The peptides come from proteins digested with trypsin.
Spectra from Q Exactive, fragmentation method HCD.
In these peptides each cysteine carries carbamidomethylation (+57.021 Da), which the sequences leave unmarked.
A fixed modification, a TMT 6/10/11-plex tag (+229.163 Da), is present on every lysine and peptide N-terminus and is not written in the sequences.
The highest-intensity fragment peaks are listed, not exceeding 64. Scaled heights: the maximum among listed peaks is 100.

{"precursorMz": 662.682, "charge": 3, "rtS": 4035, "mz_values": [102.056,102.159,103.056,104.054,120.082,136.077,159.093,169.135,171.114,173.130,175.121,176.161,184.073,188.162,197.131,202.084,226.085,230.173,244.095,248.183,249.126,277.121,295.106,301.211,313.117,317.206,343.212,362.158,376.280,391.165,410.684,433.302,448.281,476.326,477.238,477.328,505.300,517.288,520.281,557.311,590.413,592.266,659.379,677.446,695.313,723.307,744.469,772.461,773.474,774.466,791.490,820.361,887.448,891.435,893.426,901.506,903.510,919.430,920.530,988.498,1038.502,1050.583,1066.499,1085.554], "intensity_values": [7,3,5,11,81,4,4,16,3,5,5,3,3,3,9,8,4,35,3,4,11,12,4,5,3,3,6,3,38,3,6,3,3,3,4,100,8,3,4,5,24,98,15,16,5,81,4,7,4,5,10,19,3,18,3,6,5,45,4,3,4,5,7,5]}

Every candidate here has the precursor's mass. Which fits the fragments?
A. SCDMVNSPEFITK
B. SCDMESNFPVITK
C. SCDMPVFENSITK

C, sequence SCDMPVFENSITK. Matching the b and y ions to the spectrum gives 8 for A, 7 for B and 13 for C.

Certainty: secure, 99%
Explained peaks: [(376.280, "y1"), (477.328, "y2"), (590.413, "y3"), (677.446, "y4"), (791.490, "y5"), (920.530, "y6"), (317.206, "b1"), (477.238, "b2"), (592.266, "b3"), (723.307, "b4"), (820.361, "b5"), (919.430, "b6"), (1066.499, "b7"), (773.474, "y5-H2O"), (774.466, "y5-NH3"), (903.510, "y6-NH3"), (1050.583, "y7-NH3"), (695.313, "a4"), (891.435, "a6"), (1038.502, "a7"), (169.135, "int PV-CO"), (184.073, "int NS-H2O"), (197.131, "int PV"), (202.084, "int NS"), (226.085, "int EN-H2O"), (244.095, "int EN"), (249.126, "int FE-CO"), (277.121, "int FE"), (391.165, "int FEN"), (102.056, "immonium E"), (104.054, "immonium M"), (120.082, "immonium F"), (230.173, "intact tag")]